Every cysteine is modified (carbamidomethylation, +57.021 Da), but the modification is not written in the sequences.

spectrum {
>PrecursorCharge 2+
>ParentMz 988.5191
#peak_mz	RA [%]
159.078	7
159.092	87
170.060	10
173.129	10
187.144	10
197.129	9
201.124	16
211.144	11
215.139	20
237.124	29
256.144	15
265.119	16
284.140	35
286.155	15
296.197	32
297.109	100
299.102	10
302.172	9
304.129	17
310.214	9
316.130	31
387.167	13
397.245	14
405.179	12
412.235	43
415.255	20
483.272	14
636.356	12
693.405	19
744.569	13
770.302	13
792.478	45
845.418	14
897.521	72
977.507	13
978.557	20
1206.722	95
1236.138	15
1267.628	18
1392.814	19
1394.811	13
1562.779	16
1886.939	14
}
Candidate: LTVTPWKAPIVWEGTYD
Match confidence: 90%
Other candidates: n/a
Mods: none
Elemental formula: C95H138N20O26
Theoretical neutral mass: 1975.0091 Da
Intensity explained: 75%
Backbone bonds with an ion: 6 of 16
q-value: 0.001
Protein: N-acetyllactosaminide alpha-1,3-galactosyltransferase (Ggta1, P23336)
Location: 124-140
Order taken from the database: L1-T2, V3-T4, P5-A8, P9-V11, E13-T15, Y16-D17
Fragment annotation:
297.109 → y2
770.302 → y6
215.139 → b2
415.255 → b4
897.521 → b8
1206.722 → b11
1392.814 → b12
197.129 → b2-H2O
296.197 → b3-H2O
397.245 → b4-H2O
187.144 → a2
159.078 → internal GT
173.129 → internal TV-CO
201.124 → internal TV
211.144 → internal PI
237.124 → internal TY-CO
256.144 → internal PW-CO
265.119 → internal TY
284.140 → internal PW
286.155 → internal VW
302.172 → internal TVT
310.214 → internal PIV
316.130 → internal WE
412.235 → internal PWK
483.272 → internal PWKA
693.405 → internal PWKAPI
159.092 → Imm-W

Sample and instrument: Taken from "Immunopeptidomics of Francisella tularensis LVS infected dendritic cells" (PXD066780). The peptides were not produced by a protease digestion step. Note that the instrument was Q Exactive.